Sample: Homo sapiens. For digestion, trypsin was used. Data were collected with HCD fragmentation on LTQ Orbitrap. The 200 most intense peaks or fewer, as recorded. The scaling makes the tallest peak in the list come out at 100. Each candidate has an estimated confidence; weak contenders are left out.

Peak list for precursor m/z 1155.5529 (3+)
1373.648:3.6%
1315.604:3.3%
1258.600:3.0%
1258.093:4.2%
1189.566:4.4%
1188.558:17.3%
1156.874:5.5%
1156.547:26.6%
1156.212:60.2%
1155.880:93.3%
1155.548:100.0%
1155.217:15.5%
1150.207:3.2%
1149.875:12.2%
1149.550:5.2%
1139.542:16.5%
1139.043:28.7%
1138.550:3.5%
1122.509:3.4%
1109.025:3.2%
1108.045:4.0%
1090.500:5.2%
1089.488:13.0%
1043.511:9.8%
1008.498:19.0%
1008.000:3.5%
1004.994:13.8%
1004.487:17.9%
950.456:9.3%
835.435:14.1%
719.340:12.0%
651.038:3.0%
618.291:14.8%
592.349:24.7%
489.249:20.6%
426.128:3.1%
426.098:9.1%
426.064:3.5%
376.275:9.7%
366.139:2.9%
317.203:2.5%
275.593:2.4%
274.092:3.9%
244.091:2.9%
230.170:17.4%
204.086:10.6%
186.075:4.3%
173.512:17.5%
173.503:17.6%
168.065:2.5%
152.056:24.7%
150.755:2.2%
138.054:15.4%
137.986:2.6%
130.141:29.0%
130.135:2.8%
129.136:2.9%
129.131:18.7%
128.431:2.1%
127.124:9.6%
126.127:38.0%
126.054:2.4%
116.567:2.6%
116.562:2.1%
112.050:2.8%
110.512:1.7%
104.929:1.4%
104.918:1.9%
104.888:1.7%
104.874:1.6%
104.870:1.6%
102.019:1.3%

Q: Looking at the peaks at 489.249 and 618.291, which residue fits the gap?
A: A difference of 129.042 is observed; it matches glutamate (E), residue mass 129.043.

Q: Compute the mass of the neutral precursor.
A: 3463.637 Da, found by subtracting 1.00728 from the m/z and multiplying the difference by 3.

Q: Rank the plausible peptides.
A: [+229.1629]-SGDETPGSEVPGDK[+229.1629]AAEEQGDDQDSEK[+229.1629]
Conf.: confident, 99%
Could also be: none

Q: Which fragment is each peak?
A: 376.275 (y1), 592.349 (y3), 835.435 (y5), 950.456 (y6), 1122.509 (y8), 1004.487 (y14^2+), 1139.043 (y17^2+), 1373.648 (y22^2+), 317.203 (b1), 489.249 (b3), 618.291 (b4), 719.340 (b5), 1089.488 (b9), 1188.558 (b10), 1043.511 (b17^2+), 1108.045 (b18^2+), 1258.093 (b21^2+), 1315.604 (b22^2+), 1149.550 (parent-H2O^3+), 1149.875 (parent-NH3^3+), 1155.548 (parent^3+), 244.091 (int(DQ)), 230.170 (tag ion), 126.127 (reporter ion), 127.124 (reporter ion), 129.131 (reporter ion), 129.136 (reporter ion), 130.135 (reporter ion), 130.141 (reporter ion), 1004.994 (y14^2+ M+1), 1090.500 (b9 M+1), 1139.542 (y17^2+ M+1), 1150.207 (parent-NH3^3+ M+1), 1155.880 (parent^3+ M+1), 1156.212 (parent^3+ M+2), 1156.547 (parent^3+ M+3), 1189.566 (b10 M+1), 1258.600 (b21^2+ M+1)

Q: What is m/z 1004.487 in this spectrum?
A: The ion y14^2+ accounts for m/z 1004.487: the last 14 residues (KAAEEQGDDQDSEK), charge 2+.

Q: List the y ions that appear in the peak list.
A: y1, y3, y5, y6, y8, y14, y17 and y22.

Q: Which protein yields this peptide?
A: Heterogeneous nuclear ribonucleoprotein U-like protein 2 (HNRNPUL2, Q1KMD3), residues 161 to 187.

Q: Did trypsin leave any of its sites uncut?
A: Missed sites: 1, after K14.